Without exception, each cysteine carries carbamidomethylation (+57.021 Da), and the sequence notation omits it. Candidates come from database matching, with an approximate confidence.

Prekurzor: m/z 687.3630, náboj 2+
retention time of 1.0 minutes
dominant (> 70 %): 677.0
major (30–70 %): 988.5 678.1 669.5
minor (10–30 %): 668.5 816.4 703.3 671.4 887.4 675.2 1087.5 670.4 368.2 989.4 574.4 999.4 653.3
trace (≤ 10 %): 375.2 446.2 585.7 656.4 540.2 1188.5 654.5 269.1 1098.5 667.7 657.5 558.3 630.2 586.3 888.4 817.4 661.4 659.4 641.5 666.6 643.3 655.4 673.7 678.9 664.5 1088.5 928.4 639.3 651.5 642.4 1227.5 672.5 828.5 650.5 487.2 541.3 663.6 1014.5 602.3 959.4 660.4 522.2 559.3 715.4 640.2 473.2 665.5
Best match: NATVTAIEQAVEK (very high)
Molecular formula: C58H100N16O22; Error: -6.1 ppm; Share of listed intensity explained: 43%; Bond coverage: 12 of 12; Neutral mass: 1372.711 Da; Order taken from the database: none
Peak annotations: 269.1: b(3)-H2O, 368.2: b(4)-H2O, 375.2: y(3), 446.2: y(4), 487.2: b(5), 540.2: b(6)-H2O, 558.3: b(6), 574.4: y(5), 630.2: y(12)^2, 643.3: a(7), 653.3: b(7)-H2O, 671.4: b(7), 672.5: b(7) M+1, 703.3: y(6), 816.4: y(7), 817.4: y(7) M+1, 887.4: y(8), 888.4: y(8) M+1, 928.4: b(9), 988.5: y(9), 989.4: y(9) M+1, 999.4: b(10), 1087.5: y(10), 1088.5: y(10) M+1, 1098.5: b(11), 1188.5: y(11), 1227.5: b(12)

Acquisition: The protein sample was treated with trypsin for digestion. Run on LTQ Orbitrap Velos. Fragment tolerance: 0.5 m/z.